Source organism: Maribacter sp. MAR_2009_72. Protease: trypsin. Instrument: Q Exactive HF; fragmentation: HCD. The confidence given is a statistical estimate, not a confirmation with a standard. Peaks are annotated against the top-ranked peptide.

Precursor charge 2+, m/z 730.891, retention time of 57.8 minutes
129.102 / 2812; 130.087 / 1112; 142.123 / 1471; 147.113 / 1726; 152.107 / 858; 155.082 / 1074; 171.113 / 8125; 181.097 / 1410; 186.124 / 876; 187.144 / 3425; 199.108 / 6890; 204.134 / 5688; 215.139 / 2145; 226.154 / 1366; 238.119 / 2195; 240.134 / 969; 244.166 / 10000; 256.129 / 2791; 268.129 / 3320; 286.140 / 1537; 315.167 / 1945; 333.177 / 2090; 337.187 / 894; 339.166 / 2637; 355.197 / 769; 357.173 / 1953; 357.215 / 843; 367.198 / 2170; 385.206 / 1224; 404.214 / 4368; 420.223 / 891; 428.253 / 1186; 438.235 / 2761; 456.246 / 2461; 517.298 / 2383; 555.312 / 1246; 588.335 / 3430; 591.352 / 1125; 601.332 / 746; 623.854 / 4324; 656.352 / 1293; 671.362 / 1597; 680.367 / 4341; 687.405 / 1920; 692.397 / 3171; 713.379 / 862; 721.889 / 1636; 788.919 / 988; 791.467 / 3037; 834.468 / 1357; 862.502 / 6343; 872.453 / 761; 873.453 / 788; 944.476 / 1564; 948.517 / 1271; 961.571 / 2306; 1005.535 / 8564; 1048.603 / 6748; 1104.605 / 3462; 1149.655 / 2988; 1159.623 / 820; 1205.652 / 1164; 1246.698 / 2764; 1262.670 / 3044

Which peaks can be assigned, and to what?
147.113  y1 +K
204.134  y2 +G
333.177  y3 +E
404.214  y4 +A
517.298  y5 +L
588.335  y6 +A
687.405  y7 +V
834.468  y8 +F
948.517  y9 +N
1005.535  y10 +G
1104.605  y11 +V
1205.652  y12 +T
1262.670  y13 +G
680.367  y14^2 +P
199.108  b2 +TP
256.129  b3 +G
357.173  b4 +T
456.246  b5 +V
873.453  b9
944.476  b10 +A
129.102  y1-H2O
130.087  y1-NH3
186.124  y2-H2O
315.167  y3-H2O
671.362  y14-H2O^2
181.097  b2-H2O
238.119  b3-H2O
339.166  b4-H2O
438.235  b5-H2O
171.113  a2
428.253  a5
721.889  precursor-H2O^2
155.082  PG internal
355.197  PGTV internal
385.206  ALAE internal

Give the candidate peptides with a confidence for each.
#1 TPGTVGNFVALAEGK, probability 99%
Probable co-eluting peptide: LTPTSVAVTFSIPK, 2+, precursor 730.92. Ions: b2 215.139, y2 244.166, y5 591.352, y6 692.397, y7 791.467, y8 862.502, y9 961.571, y10 1048.603, y11 1149.655, y12 1246.698